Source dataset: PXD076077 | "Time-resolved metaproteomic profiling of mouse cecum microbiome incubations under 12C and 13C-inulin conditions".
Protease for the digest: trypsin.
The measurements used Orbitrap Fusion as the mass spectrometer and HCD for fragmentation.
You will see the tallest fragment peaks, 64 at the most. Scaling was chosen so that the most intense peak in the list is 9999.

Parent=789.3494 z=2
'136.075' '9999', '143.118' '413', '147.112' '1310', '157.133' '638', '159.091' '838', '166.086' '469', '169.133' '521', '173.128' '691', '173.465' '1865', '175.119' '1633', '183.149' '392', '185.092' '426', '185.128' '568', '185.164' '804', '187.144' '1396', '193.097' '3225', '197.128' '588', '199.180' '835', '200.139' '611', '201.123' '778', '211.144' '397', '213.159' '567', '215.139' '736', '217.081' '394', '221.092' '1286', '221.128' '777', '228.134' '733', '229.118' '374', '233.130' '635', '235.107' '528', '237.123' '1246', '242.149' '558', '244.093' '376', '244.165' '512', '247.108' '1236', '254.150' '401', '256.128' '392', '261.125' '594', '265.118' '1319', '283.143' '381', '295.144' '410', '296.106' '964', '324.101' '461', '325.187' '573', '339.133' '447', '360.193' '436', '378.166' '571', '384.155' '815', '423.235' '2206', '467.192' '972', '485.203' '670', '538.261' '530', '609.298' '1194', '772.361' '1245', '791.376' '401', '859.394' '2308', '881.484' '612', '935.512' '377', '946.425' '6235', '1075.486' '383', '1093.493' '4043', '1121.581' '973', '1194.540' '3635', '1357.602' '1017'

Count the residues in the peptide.
Its length is 13 residues.

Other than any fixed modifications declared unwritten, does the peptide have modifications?
No, none.

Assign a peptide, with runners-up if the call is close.
GYYTFSSYADTFR [very strong, 99%]

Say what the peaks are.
{"imm Y": 136.08, "y1+": 175.12, "a2+": 193.10, "int DT": 217.08, "b2+": 221.09, "int FS": 235.11, "int YT-CO": 237.12, "int YT-H2O": 247.11, "int YT": 265.12, "b3+": 384.16, "y3+": 423.24, "b4-H2O+": 467.19, "b4+": 485.20, "y4+": 538.26, "y5+": 609.30, "y6+": 772.36, "y7+": 859.39, "y8+": 946.43, "y9-H2O+": 1075.49, "y9+": 1093.49, "y10+": 1194.54, "y11+": 1357.60}